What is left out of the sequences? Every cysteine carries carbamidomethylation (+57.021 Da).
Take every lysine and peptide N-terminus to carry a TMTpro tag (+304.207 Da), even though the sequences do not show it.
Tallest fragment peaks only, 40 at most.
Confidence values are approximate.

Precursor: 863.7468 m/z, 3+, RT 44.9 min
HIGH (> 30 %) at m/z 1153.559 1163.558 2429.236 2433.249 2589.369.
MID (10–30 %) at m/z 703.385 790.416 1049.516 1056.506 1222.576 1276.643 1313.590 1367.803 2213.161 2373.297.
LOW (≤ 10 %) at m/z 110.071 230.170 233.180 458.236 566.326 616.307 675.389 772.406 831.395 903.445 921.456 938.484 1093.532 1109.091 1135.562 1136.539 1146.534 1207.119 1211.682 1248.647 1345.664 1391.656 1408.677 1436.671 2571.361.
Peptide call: NFHSMQNLCPPQTNGTPEGR
Certainty: 0.99
PTMs: only the fixed ones
Matched intensity: 55%
Backbone bonds with an ion: 12 of 19
Ion assignments: 458.236 -> y4, 616.307 -> y6 +GT, 831.395 -> y8 +TN, 1056.506 -> y10 +PQ, 1153.559 -> y11 +P, 1313.590 -> y12 +C, 566.326 -> b2 +NF, 703.385 -> b3 +H, 790.416 -> b4 +S, 921.456 -> b5 +M, 1049.516 -> b6 +Q, 1163.558 -> b7 +N, 1276.643 -> b8 +L, 1436.671 -> b9 +C, 1136.539 -> y11-NH3, 772.406 -> b4-H2O, 903.445 -> b5-H2O, 1146.534 -> b7-NH3, 675.389 -> a3, 1135.562 -> a7, 1248.647 -> a8, 1408.677 -> a9, 110.071 -> imm(H)

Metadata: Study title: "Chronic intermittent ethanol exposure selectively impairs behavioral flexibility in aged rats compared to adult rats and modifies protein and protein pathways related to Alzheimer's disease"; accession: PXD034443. Organism of origin: Rattus norvegicus. Recorded for this sample: material: hippocampus; time: aged (70 weeks old at start); tmt mix: ethanol gavage and water gavage rats; fraction: 3. Digestion: trypsin. The data come from Q Exactive HF.